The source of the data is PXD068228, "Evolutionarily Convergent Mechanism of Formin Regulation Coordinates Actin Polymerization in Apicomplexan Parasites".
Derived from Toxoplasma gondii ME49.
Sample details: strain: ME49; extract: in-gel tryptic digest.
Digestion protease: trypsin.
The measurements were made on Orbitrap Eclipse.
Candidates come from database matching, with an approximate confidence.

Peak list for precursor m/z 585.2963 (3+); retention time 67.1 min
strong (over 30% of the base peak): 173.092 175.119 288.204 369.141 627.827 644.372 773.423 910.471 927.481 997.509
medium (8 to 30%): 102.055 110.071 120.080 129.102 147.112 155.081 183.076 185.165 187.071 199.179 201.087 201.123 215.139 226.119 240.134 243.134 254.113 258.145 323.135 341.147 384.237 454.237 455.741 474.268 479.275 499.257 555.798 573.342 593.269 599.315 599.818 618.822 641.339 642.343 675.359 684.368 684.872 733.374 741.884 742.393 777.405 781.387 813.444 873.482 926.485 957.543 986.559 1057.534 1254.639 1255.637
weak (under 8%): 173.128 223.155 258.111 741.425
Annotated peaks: a1 102.06; imm. H 110.07; a2 173.09; internal SL-CO 173.13; y1 175.12; b2-H2O 183.08; internal AD 187.07; b2 201.09; internal SL 201.12; internal EL-CO 215.14; internal IGS-H2O 240.13; internal EL 243.13; b3-H2O 254.11; internal IGS 258.15; y2 288.20; b4-H2O 369.14; y8 2+ 455.74; y4 474.27; y9 2+ 499.26; y10 2+ 555.80; y5 573.34; y11 2+ 599.32; y12-H2O 2+ 618.82; y12 2+ 627.83; y6 644.37; y13-H2O 2+ 675.36; y13 2+ 684.37; y13 2+ M+1 684.87; y14-NH3 2+ 733.37; y14 2+ 741.88; y14 2+ M+1 742.39; y7 773.42; y15 2+ 777.41; b16-H2O 2+ 781.39; y8 910.47; y9 997.51; y12 1254.64; y12 M+1 1255.64
Peptide call: EAADIGSLSHEAVGELR, 99%
Mods: none; Calculated monoisotopic mass: 1752.8642 Da; Error: +1.6 ppm; Share of listed intensity explained: 73%; Cleavages seen: 14 of 16; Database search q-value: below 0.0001; From protein: DEAD/DEAH box helicase domain-containing protein (TGME49_203220, S8F605); Position in protein: 168-184; Residues whose order the peaks leave open: E1-A2, G14-E15